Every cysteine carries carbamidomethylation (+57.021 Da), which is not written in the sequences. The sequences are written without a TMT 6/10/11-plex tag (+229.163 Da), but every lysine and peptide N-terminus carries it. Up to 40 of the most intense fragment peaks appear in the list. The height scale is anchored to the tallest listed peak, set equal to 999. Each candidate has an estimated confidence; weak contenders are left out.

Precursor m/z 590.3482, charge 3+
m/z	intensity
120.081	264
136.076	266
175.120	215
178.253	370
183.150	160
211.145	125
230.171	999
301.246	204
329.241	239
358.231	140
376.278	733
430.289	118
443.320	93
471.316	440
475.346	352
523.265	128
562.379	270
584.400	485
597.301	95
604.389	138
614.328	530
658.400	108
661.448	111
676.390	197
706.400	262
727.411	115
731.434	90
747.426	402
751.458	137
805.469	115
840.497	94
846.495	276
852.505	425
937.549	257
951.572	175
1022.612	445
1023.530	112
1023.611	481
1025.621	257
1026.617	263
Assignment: GALLM(+15.99)TPLLPENVR
Certainty: 0.99
Runners-up: none
PTMs: oxidation on M5
Error: +6.1 ppm
Bond coverage: 9 of 13
Measured neutral mass: 1768.023 Da
Stretches of unproven order: G1-A2, P10-V13
Fragment ions: 175.120 (y1 +R), 614.328 (y5), 727.411 (y6 +L), 840.497 (y7 +L), 937.549 (y8 +P), 706.400 (y12^2), 358.231 (b2 +GA), 471.316 (b3 +L), 584.400 (b4 +L), 731.434 (b5 +M(+15.99)), 597.301 (y5-NH3), 443.320 (a3), 230.171 (intact tag)

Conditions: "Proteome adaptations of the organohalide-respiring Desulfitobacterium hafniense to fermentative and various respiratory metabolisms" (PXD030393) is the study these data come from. The sample material stems from Desulfitobacterium hafniense DCB-2. Recorded for this sample: strain: DCB-2; material: cells; extract: OFF-Gel peptide fraction; fraction: 07. Proteins were proteolysed with trypsin. Data were collected with HCD fragmentation on Orbitrap Fusion Lumos.